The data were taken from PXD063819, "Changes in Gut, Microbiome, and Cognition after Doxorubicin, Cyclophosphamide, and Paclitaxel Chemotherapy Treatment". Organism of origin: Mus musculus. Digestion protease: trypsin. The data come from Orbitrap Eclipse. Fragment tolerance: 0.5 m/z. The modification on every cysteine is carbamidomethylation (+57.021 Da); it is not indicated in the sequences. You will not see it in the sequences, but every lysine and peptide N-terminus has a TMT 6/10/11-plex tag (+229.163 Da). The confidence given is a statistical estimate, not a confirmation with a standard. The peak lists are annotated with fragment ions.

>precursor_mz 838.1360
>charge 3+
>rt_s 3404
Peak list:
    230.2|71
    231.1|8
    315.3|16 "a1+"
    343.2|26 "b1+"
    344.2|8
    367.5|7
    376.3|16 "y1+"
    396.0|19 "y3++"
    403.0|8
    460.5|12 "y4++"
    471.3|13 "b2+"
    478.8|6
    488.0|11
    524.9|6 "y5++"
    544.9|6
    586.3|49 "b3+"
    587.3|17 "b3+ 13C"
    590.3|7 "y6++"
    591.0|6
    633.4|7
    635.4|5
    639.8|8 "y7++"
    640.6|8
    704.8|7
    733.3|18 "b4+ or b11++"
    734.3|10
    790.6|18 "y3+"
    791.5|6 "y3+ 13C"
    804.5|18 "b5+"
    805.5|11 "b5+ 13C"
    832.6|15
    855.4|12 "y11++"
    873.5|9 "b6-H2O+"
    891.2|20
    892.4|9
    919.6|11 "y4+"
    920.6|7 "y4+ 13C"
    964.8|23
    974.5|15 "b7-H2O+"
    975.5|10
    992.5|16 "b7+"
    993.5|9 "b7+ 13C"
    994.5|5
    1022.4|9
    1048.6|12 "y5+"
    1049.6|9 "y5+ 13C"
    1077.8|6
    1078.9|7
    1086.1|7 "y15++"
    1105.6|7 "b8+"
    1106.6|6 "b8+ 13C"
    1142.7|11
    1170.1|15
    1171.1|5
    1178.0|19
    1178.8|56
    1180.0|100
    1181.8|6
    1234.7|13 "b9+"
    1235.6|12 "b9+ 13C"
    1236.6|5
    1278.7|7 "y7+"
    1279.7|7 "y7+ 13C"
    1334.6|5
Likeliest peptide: LQDFASTIEVMEEGKK - 99%
Modified residues: only the fixed ones; Molecular formula: C103[13C]12H189N22[15N]3O34S; Theoretical neutral mass: 2511.3863 Da; Error: -0.1 ppm; Species: Mus musculus; Observed mass: 2511.386 Da; Order not shown by the fragments: F4-A5, S6-T7, G14-K15